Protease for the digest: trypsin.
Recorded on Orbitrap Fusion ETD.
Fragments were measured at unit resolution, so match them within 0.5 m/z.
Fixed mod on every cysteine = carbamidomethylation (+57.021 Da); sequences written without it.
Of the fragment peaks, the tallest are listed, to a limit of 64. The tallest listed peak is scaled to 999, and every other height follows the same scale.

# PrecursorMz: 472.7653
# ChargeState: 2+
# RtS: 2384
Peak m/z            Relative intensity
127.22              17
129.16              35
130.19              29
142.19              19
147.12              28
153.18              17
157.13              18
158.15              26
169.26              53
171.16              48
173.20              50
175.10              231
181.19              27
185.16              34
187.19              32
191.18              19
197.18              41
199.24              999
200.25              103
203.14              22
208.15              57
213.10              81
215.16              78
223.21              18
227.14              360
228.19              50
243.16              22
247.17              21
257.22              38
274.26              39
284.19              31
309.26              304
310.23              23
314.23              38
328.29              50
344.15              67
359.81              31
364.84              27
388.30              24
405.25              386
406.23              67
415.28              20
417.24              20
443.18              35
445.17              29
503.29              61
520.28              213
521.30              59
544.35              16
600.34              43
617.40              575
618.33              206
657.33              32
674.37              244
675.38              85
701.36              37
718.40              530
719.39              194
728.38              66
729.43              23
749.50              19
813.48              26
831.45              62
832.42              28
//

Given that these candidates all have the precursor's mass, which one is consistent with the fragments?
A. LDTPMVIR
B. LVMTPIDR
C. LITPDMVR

Which one? C, LITPDMVR.

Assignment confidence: very high
Assigned peaks: 157.13 y1-H2O; 158.15 y1-NH3; 175.10 y1; 199.24 a2; 227.14 b2; 257.22 y2-NH3; 274.26 y2; 309.26 y5²⁺; 328.29 b3; 388.30 y3-NH3; 405.25 y3; 406.23 y3+i; 503.29 y4-NH3; 520.28 y4; 521.30 y4+i; 600.34 y5-NH3; 617.40 y5; 618.33 y5+i; 701.36 y6-NH3; 718.40 y6; 719.39 y6+i; 813.48 y7-H2O; 831.45 y7; 832.42 y7+i